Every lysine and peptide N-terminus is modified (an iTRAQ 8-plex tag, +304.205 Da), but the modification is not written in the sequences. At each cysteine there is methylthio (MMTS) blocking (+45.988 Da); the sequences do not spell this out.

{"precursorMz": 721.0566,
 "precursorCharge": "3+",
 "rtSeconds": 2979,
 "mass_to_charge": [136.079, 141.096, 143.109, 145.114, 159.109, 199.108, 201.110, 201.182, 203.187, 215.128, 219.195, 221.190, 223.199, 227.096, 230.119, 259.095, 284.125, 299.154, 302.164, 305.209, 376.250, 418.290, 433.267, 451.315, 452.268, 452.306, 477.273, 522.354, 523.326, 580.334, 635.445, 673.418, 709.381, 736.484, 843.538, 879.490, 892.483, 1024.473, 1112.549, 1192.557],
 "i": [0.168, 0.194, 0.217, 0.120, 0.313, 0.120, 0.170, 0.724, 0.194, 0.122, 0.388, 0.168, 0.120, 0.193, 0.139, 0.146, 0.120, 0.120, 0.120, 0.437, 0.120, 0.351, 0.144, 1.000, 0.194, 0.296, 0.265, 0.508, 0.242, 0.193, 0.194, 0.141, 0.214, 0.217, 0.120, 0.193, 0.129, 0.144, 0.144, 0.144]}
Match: FQEEADSVSQTLAK
Conf.: 98%
Mods: only the fixed ones | Calculated mass: 2160.1524 Da | Share of listed intensity explained: 33% | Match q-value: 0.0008
Matched peaks: 451.315: y1, 522.354: y2, 305.209: cleaved tag, 736.484: y4, 709.381: b3, 635.445: y3, 580.334: b2, 1024.473: b6, 1192.557: b8-H2O

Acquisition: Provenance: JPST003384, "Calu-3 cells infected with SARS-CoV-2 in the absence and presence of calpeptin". The sample was sourced from Homo sapiens. Sample conditions: strain: Calu-3; material: cells. Cleavage enzyme: trypsin. Spectra were acquired on TripleTOF 5600.